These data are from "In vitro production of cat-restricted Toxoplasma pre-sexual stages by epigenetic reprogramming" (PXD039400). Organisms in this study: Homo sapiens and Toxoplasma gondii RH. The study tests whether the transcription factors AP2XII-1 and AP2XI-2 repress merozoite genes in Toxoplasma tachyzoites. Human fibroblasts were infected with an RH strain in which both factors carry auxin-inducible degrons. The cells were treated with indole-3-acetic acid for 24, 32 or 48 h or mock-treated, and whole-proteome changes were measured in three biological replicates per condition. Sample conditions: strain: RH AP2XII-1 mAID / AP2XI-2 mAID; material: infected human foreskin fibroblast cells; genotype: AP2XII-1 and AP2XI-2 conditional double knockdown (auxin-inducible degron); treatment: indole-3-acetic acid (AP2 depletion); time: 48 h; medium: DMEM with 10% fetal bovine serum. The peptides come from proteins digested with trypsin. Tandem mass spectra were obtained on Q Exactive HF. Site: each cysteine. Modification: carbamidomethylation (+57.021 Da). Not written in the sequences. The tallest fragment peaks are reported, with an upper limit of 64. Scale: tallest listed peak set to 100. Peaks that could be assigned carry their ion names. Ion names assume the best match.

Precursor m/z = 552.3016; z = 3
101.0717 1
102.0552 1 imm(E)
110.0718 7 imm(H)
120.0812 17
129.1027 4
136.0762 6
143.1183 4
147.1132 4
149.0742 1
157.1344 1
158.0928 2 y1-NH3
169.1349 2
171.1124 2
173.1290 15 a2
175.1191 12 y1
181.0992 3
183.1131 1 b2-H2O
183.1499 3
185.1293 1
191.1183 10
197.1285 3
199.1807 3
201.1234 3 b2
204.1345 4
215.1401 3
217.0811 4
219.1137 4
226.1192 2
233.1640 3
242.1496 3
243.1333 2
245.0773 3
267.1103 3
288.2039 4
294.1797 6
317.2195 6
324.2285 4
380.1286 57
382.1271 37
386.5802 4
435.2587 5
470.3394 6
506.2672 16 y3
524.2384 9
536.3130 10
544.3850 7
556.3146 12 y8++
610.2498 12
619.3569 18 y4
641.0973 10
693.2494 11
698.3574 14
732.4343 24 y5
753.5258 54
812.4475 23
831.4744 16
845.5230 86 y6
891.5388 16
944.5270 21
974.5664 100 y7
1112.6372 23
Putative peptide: TVDEVHELLLLW(diox)R
Probability correct: 0.85
Competing matches: other, probability 0.15
PTMs: dioxidation on W12 | Formula: C75H119N19O23 | Monoisotopic mass: 1653.8726 Da | Precursor error: +6.2 ppm | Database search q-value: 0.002 | Organism: Toxoplasma gondii | Order not fixed by the main ion series: T1-V2, D3-V5, L11-W12